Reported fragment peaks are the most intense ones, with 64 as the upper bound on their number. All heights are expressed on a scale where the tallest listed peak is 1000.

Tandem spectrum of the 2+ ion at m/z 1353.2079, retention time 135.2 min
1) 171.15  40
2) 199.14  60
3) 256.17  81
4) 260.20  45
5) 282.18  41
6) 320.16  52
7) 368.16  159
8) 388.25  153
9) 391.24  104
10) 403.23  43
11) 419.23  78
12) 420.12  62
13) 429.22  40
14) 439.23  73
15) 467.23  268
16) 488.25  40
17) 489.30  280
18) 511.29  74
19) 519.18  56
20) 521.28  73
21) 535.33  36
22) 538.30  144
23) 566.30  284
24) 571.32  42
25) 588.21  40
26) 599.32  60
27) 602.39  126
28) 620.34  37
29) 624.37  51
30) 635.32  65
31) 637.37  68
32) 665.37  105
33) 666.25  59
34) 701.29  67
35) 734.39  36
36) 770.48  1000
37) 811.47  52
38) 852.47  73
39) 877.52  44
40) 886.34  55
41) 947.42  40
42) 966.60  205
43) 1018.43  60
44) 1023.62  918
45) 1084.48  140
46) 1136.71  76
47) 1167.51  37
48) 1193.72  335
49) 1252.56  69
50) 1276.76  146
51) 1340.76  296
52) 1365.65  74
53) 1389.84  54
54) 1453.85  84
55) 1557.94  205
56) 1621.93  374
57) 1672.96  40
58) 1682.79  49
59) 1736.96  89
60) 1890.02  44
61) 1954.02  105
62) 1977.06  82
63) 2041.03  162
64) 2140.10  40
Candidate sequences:
  VVGYFVSGC(cam)DPAIM(ox)GIGPVPAITGALK - very strong, 99%
Modifications: carbamidomethylation on C9 and oxidation on M14 | Calculated monoisotopic mass: 2704.3968 Da | Precursor mass error: +1.6 ppm | Bonds covered: 19 of 26 | Taxon: Rattus norvegicus
Fragment annotation:
- 171.15: a2
- 199.14: b2
- 256.17: b3
- 260.20: y2
- 282.18: internal PAI
- 320.16: internal VGY
- 368.16: internal GYF
- 388.25: y4
- 391.24: a4
- 419.23: b4
- 420.12: internal SGC(cam)D
- 429.22: internal PAIM(ox)
- 467.23: internal VGYF
- 489.30: y5
- 511.29: internal PAITGA
- 538.30: a5
- 566.30: b5
- 599.32: internal PAIM(ox)GI
- 602.39: y6
- 637.37: a6
- 665.37: b6
- 734.39: b7-H2O
- 770.48: y8
- 811.47: y17(2+)
- 966.60: y10
- 1023.62: y11
- 1084.48: b10
- 1136.71: y12
- 1193.72: y13
- 1252.56: b12
- 1276.76: y14-CH4SO
- 1340.76: y14
- 1365.65: b13
- 1389.84: y15-CH4SO
- 1453.85: y15
- 1557.94: y17-CH4SO
- 1621.93: y17
- 1672.96: y18-CH4SO
- 1682.79: b16
- 1736.96: y18
- 1890.02: y20-CH4SO
- 1954.02: y20
- 1977.06: y21-CH4SO
- 2041.03: y21
- 2140.10: y22

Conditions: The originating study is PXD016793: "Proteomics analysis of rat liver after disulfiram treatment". Organism of origin: Rattus norvegicus. Conditions of this sample: strain: Sprague-Dawley; material: liver; treatment: none (standard diet alone); dose: 0 mg/kg body weight; medium: standard diet; time: 12 weeks. Enzymatic digestion was performed using trypsin. MS instrument: Q Exactive | fragmentation: HCD.